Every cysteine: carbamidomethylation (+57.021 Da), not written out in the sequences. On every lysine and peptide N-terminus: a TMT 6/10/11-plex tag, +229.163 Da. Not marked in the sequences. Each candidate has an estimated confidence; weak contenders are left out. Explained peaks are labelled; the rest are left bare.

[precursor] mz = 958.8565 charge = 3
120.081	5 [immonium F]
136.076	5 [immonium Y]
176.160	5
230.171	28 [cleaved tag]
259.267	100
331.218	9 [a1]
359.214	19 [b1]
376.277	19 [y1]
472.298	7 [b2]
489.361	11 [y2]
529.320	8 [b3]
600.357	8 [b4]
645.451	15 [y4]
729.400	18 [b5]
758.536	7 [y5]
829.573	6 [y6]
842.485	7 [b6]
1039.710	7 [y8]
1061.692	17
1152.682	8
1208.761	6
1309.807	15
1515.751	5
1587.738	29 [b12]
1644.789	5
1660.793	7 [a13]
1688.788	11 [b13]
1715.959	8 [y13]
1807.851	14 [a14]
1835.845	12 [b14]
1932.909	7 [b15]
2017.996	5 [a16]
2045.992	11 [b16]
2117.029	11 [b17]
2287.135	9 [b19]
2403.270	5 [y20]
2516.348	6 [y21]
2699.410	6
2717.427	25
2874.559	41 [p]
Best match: ELGAELTSEYQDTFPLAIGVLK + a sodium ion in place of a proton (+21.982 Da) (site open) (prob. 90%)
Taxon: Bacillus subtilis

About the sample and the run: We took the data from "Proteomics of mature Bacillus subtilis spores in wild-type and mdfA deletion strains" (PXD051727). The biological source of the sample is Bacillus subtilis PY79. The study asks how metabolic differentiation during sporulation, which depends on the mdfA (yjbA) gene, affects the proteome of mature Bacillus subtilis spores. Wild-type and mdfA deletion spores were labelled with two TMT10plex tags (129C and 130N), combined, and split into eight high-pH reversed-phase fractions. Sample conditions: strain: PY79; material: mature spores; extract: high pH reversed-phase peptide fraction; fraction: 4. The peptides result from digestion with trypsin. What were the spectra measured on? Orbitrap Fusion.